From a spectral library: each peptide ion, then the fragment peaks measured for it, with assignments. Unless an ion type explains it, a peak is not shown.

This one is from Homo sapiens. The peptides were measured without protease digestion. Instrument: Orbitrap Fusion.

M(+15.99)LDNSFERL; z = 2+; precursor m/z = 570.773
880.418 | 1.00 y7; 765.389 | 0.51 y6;
233.132 | 0.42 a2; 993.503 | 0.23 y8;
651.347 | 0.21 y5; 863.393 | 0.16 y7-NH3;
564.315 | 0.11 y4; 748.360 | 0.07 y6-NH3;
417.246 | 0.07 y3; 261.127 | 0.06 b2;
288.204 | 0.06 y2; 862.405 | 0.05 y7-H2O;
376.154 | 0.04 b3; 312.155 | 0.04 b3-CH4SO;
120.081 | 0.03 Imm-F; 132.102 | 0.03 y1;
197.129 | 0.03 b2-CH4SO; 271.177 | 0.02 y2-NH3;
399.233 | 0.02 y3-H2O
Confidence: confident

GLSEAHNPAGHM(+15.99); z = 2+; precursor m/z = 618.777
528.225 | 1.00 y5; 709.330 | 0.82 b7;
464.226 | 0.67 y5-CH4SO; 934.439 | 0.58 b10;
143.118 | 0.55 a2; 578.270 | 0.50 y6-CH4SO;
877.420 | 0.43 b9; 642.267 | 0.38 y6;
715.329 | 0.36 y7-CH4SO; 595.288 | 0.33 b6;
171.113 | 0.30 b2; 360.135 | 0.30 y3;
533.724 | 0.29 y10 2+; 779.329 | 0.27 y7;
166.053 | 0.25 y1; 850.365 | 0.23 y8;
681.334 | 0.23 a7; 501.728 | 0.23 y10-CH4SO 2+;
252.110 | 0.22 int. HN; 303.114 | 0.21 y2;
258.146 | 0.21 b3; 240.135 | 0.20 b3-H2O;
217.082 | 0.18 int. SE; 425.685 | 0.17 y8 2+;
195.088 | 0.16 int. GH; 239.114 | 0.14 y2-CH4SO;
199.072 | 0.11 int. SE-H2O; 167.094 | 0.09 int. GH-CO
Confidence: confident

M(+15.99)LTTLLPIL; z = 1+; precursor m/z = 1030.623
261.127 | 1.00 b2; 445.213 | 0.85 b4-H2O;
558.297 | 0.80 b5-H2O; 625.391 | 0.37 b6-CH4SO;
362.175 | 0.36 b3; 576.309 | 0.35 b5;
233.132 | 0.34 a2; 298.177 | 0.31 b3-CH4SO;
463.224 | 0.28 b4; 342.239 | 0.27 y3;
671.379 | 0.22 b6-H2O; 548.314 | 0.22 a5;
429.272 | 0.17 int. LTTL; 512.310 | 0.15 b5-CH4SO;
316.187 | 0.12 int. LTT; 245.185 | 0.11 y2;
455.323 | 0.10 y4
Confidence: confident